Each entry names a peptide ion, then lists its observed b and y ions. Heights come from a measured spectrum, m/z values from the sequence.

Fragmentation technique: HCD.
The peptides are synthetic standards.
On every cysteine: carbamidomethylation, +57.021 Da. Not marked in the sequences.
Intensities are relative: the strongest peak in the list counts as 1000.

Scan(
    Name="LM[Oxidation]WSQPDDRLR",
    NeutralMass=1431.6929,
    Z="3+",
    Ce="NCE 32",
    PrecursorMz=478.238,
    MZ=[175.119, 222.656, 261.127, 280.169, 288.203, 386.209, 444.304, 450.238, 493.754, 559.331, 586.794, 660.312, 771.411],
    rel=[60, 50, 100, 320, 30, 120, 70, 40, 300, 40, 1000, 140, 30],
    assignment=["y1+", "y3++", "b2+", "y4++", "y2+", "y6++", "y3+", "y7++", "y8++", "y4+", "y9++", "y10++", "y6+"]
)

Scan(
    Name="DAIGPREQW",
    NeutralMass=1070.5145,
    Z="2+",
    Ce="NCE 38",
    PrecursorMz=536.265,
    MZ=[187.071, 205.097, 300.155, 610.331, 618.299, 715.352, 739.373, 772.374, 867.432, 885.458],
    rel=[180, 60, 30, 10, 20, 280, 20, 1000, 50, 160],
    assignment=["b2+", "y1+", "b3+", "b6+", "y4+", "y5+", "b7+", "y6+", "b8+", "y7+"]
)

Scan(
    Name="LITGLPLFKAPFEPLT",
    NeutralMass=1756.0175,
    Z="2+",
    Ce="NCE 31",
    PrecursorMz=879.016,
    MZ=[120.066, 227.175, 233.150, 328.223, 330.202, 385.245, 459.245, 498.329, 595.381, 630.355, 703.366, 714.419, 774.403, 855.534, 902.498, 1049.567, 1054.666, 1162.651, 1259.703, 1298.787, 1427.830, 1429.809, 1530.857],
    rel=[20, 280, 90, 60, 720, 890, 40, 220, 40, 60, 290, 20, 180, 40, 150, 100, 150, 30, 1000, 20, 150, 30, 50],
    assignment=["y1+", "b2+", "y2+", "b3+", "y3+", "b4+", "y4+", "b5+", "b6+", "y11++", "y6+", "b13++", "y7+", "b8+", "y8+", "y9+", "b10+", "y10+", "y11+", "b12+", "b13+", "y13+", "y14+"]
)

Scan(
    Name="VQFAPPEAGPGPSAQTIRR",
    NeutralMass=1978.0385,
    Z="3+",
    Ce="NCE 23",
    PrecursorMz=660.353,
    MZ=[228.134, 375.203, 446.240, 570.318, 605.836, 718.884, 767.410, 802.929, 876.463],
    rel=[310, 160, 150, 10, 20, 70, 1000, 230, 760],
    assignment=["b2+", "b3+", "b4+", "y11++", "y12++", "y14++", "y15++", "y16++", "y17++"]
)